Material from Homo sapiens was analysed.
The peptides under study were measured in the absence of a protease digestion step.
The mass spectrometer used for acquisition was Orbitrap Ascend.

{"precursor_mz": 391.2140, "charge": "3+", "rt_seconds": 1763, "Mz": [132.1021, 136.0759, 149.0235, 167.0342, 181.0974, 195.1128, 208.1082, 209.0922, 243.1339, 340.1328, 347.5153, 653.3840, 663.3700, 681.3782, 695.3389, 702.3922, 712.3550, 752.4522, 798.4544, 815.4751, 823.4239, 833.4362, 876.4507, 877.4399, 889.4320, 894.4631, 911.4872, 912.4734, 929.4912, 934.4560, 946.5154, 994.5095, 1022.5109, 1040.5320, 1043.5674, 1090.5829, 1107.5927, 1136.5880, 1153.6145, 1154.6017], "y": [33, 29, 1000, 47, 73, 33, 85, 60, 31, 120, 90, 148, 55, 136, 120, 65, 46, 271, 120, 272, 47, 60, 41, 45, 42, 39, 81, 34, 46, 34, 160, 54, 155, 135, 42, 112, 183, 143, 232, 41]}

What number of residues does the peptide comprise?
A total of 10 residues.

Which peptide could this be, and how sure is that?
QPMAERKAQL [99%]

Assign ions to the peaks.
132.1021: y1+; 815.4751: y7+; 946.5154: y8+; 1043.5674: y9+; 912.4734: b8+; 1040.5320: b9+; 243.1339: y2-NH3+; 798.4544: y7-NH3+; 929.4912: y8-NH3+; 208.1082: b2-H2O+; 209.0922: b2-NH3+; 340.1328: b3-NH3+; 823.4239: b7-H2O+; 894.4631: b8-H2O+